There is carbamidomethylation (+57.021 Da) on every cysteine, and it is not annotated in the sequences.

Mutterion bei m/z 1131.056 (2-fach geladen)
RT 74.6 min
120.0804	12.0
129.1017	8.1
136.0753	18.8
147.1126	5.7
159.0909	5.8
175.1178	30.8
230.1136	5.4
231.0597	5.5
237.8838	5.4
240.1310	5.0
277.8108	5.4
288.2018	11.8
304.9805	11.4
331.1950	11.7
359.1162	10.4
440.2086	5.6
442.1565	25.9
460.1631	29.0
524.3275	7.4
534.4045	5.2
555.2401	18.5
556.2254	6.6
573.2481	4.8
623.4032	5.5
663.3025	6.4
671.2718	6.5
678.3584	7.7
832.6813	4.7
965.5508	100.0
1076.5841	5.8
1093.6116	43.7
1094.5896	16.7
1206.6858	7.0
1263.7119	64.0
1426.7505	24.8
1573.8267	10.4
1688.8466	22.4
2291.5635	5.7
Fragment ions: {"965.55": "y9", "1263.71": "y12", "1093.61": "y10", "175.12": "y1", "460.16": "b4", "442.16": "b4-H2O", "1426.75": "y13", "1688.85": "y15", "136.08": "immonium Y", "555.24": "b5-H2O", "120.08": "immonium F", "288.20": "y2", "1573.83": "y14", "359.12": "b3", "524.33": "y4", "1206.69": "y11", "556.23": "b5-NH3", "1076.58": "y10-NH3", "623.40": "y5", "231.06": "b2", "230.11": "internal QT", "573.25": "b5"}
First choice: DDQTLDFYGIQPGSTVHVLR
Conf.: 0.99
Bonds covered: 14 of 19; Species: Mus musculus; Order taken from the database: P12-T15, H17-V18

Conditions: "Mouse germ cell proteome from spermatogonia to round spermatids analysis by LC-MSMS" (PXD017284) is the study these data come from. Sample organism: Mus musculus. Experimental condition: material: male germ cells; fraction: fraction 2. Digested with trypsin. These are HCD spectra acquired on Q Exactive HF.